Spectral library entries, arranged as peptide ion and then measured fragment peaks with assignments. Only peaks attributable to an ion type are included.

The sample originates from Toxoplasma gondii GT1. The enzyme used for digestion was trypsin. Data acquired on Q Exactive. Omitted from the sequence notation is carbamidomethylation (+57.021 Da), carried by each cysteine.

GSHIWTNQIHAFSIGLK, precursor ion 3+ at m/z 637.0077
147.113 31 y1+
159.092 12 Imm-W
223.157 18 internal-HI-CO
251.151 17 internal-HI
260.197 10 y2+
264.109 25 b3-H2O+
282.120 100 b3+
317.219 25 y3+
367.209 13 a4+
395.205 30 b4+
430.303 11 y4+
436.755 19 y8++
538.282 11 internal-HIWT
581.281 12 b5+
588.993 11 y15+++
614.341 12 y11++
623.308 10 b11++
664.866 19 y12++
735.441 41 y7+
740.369 10 b13++
749.393 11 y13-NH3++
757.910 21 y13++
758.407 30 y13++ isotope
872.500 71 y8+
917.492 36 y16-H2O++
924.435 18 b8+
985.583 12 y9+
ID confidence: very strong, 99%

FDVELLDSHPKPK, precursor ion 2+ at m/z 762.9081
110.072 12 Imm-H
120.081 36 Imm-F
129.102 42 y1-H2O+
130.087 8 y1-NH3+
147.113 19 y1+
201.123 7 internal-VE-CO
226.155 34 y2-H2O+
229.118 16 internal-VE
235.110 13 a2+
244.166 100 y2+
263.103 40 b2+
342.204 9 internal-VEL
362.170 16 b3+
469.314 38 y4+
491.212 22 b4+
576.305 11 a5+
604.304 10 b5+
631.866 12 y11++
693.408 30 y6+
753.915 7 p-H2O++
754.401 13 p-NH3++
808.429 40 y7+
921.516 48 y8+
1028.500 7 a9+
1034.602 33 y9+
1056.516 11 b9+
1145.631 8 y10-H2O+
1163.648 33 y10+
1262.719 12 y11+
1281.647 29 b11+
ID confidence: very strong, 99%

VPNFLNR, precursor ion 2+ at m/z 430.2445
70.066 100 Imm-P
72.081 69 Imm-V
86.097 67 Imm-L/I
87.056 4 Imm-N
120.081 10 Imm-F
169.134 13 a2+
175.119 18 y1+
184.109 7 internal-PN-CO
197.128 10 b2+
212.103 25 internal-PN
272.134 3 y2-NH3+
289.162 14 y2+
359.172 6 internal-PNF
372.195 24 y6-NH3++
380.709 81 y6++
402.245 21 y3+
549.315 42 y4+
646.328 8 y5-NH3+
663.358 41 y5+
760.408 10 y6+
ID confidence: very strong, 99%

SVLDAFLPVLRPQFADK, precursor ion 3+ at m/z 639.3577
147.112 12 y1+
159.112 73 a2+
169.097 5 b2-H2O+
187.071 5 internal-DA
187.107 39 b2+
191.118 6 internal-AF-CO
201.123 11 internal-LD-CO
219.112 11 internal-AF
226.120 6 internal-PQ
229.118 20 internal-LD
233.165 10 internal-FL-CO
261.159 7 internal-FL
262.139 7 y2+
300.155 17 internal-LDA
334.138 26 internal-DAF
585.832 62 y10++
642.370 16 y11++
705.357 7 y6+
715.907 15 y12++
751.427 10 y13++
808.942 19 y14++
865.476 15 y15++
974.547 7 y8+
1170.663 100 y10+
1283.746 8 y11+
ID confidence: very strong, 99%

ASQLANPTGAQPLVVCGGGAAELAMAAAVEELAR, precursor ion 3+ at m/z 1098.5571
246.153 16 y2+
287.134 13 b3+
310.214 11 internal-PLV
359.239 19 y3+
400.218 18 b4+
455.226 22 internal-PTGAQ
471.256 35 b5+
488.282 34 y4+
567.286 14 b6-H2O+
568.275 24 b6-NH3+
585.301 37 b6+
617.326 34 y5+
716.396 47 y6+
783.406 14 b8+
787.431 75 y7+
858.468 91 y8+
894.428 13 b10-NH3+
911.456 21 b10+
929.507 77 y9+
1039.519 48 b11+
1060.542 99 y10+
1131.582 100 y11+
1244.657 43 y12+
1331.677 13 b14-NH3+
1348.704 24 b14+
1355.687 11 y13-H2O+
1373.708 44 y13+
1444.726 38 y14+
1447.763 15 b15+
1629.813 12 y17+
1686.836 12 y18+
1846.867 18 y19+
1945.911 13 y20+
ID confidence: very strong, 99%